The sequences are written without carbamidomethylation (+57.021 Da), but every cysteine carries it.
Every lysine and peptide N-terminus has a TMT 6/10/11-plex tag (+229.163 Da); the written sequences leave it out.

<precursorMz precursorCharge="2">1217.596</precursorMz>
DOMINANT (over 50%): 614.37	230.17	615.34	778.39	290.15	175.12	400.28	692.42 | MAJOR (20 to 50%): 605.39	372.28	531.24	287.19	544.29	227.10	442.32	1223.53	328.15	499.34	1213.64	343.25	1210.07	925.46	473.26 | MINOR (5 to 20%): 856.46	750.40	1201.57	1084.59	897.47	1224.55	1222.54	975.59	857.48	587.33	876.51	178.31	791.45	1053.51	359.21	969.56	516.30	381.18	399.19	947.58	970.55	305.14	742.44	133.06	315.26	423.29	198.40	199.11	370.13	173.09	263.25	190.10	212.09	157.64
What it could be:
  GLVDQNLNEPATWNFTDDR - 99%
Chemical formula: C103[13C]4H161N28[15N]O36 | Monoisotopic mass: 2433.1764 Da | Share of listed intensity explained: 37% | Backbone bonds with an ion: 9 of 18 | Source protein: A-kinase anchor protein 9 (Akap9, Q70FJ1) | Location: 3349-3367 | Organism: Mus musculus | Observed mass: 2433.177 Da | Order not shown by the fragments: Q5-N6, N8-E9, P10-D17
Peak assignments: y1 (175.12), tag ion (230.17), b1 (287.19), y2 (290.15), a2 (372.28), internal EPAT (399.19), b2 (400.28), b3 (499.34), b4 (614.37), b6 (856.46), b7 (969.56), y10 (1222.54)

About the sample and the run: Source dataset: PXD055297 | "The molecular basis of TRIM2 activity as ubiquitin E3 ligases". Species in the dataset: Homo sapiens and Mus musculus. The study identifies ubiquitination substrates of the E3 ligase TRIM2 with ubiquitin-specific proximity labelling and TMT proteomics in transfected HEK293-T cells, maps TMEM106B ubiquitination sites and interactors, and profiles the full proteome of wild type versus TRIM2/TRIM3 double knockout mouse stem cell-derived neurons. Recorded for this sample: method: TMT isobaric labelling, high pH reversed-phase fractionation, nanoLC-MS/MS DDA; fraction: fraction 10. Digestion of the proteins employed trypsin. Tandem mass spectra were obtained by HCD.